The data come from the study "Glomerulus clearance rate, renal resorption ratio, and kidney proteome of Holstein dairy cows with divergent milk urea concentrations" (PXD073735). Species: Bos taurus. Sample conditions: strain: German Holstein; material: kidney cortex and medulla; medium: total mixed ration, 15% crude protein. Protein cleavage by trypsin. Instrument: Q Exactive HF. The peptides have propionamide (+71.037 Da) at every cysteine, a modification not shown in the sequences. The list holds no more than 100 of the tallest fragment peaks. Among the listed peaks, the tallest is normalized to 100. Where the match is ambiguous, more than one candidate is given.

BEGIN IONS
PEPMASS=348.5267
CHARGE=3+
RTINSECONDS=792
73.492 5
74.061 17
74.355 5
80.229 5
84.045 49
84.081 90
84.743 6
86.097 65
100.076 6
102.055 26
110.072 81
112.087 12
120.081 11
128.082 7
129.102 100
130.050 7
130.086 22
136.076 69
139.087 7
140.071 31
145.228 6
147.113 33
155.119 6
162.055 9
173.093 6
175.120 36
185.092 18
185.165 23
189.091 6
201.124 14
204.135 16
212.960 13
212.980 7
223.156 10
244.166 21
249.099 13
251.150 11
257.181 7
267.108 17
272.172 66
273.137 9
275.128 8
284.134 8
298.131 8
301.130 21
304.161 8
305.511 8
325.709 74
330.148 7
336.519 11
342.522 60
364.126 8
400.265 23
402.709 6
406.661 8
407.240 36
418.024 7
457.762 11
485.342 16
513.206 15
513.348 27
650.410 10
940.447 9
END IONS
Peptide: ETYHIKPR
Match confidence: 99%
Runners-up: none close
Elemental formula: C47H74N14O13
Precursor error: +2.2 ppm
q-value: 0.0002
Protein's organism: Bos taurus
Labelled peaks:
imm. K-NH3 84.081
imm. H 110.072
y5²⁺ 325.709
imm. Y 136.076
y2 272.172
imm. L/I 86.097
parent-H2O³⁺ 342.522
imm. E-H2O 84.045
y1 175.120
y6²⁺ 407.240
y4 513.348
a1 102.055
y3 400.265
internal-YH 301.130
imm. T 74.061
b4-H2O 513.206
imm. R-NH3 112.087
y7²⁺ 457.762
internal-HI 251.150
internal-HI-CO 223.156
y5 650.410
internal-YH-CO 273.137
y7³⁺ 305.511
y4²⁺ 257.181